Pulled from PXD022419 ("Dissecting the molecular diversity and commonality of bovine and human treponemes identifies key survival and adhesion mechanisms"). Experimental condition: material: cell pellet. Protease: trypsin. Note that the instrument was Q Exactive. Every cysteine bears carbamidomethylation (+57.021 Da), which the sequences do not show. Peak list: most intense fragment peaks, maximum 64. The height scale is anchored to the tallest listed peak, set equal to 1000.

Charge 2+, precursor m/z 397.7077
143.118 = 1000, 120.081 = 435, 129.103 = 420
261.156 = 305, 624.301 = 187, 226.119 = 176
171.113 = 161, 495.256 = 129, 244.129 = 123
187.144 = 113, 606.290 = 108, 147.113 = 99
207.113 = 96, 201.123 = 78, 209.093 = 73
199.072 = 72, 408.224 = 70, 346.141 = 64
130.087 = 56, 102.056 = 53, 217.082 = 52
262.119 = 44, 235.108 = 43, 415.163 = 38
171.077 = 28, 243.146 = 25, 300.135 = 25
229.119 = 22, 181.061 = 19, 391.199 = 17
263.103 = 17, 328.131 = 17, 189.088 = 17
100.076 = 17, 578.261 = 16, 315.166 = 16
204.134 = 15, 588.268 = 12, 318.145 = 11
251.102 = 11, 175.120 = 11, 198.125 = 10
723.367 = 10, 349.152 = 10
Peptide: AVESFNK, 99%
Elemental formula: C35H55N9O12
Error: +4.8 ppm
Matched intensity: 84%
Backbone bonds with an ion: 6 of 6
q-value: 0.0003
From protein: Urocanate reductase (FUT82_04145, A0A0B7GRK1)
Position in protein: 489-495
Measured neutral mass: 793.401 Da
Matched peaks: 102.056 is imm(E) | 120.081 is imm(F) | 129.103 is y1-H2O | 130.087 is y1-NH3 | 143.118 is a2 | 147.113 is y1 | 171.113 is b2 | 189.088 is int. ES-CO | 199.072 is int. ES-H2O | 201.123 is int. VE-CO | 207.113 is int. SF-CO | 217.082 is int. ES | 229.119 is int. VE | 235.108 is int. SF | 243.146 is y2-H2O | 244.129 is y2-NH3 | 261.156 is y2 | 262.119 is int. FN | 349.152 is int. SFN | 391.199 is y3-NH3 | 408.224 is y3 | 495.256 is y4 | 606.290 is y5-H2O | 624.301 is y5 | 723.367 is y6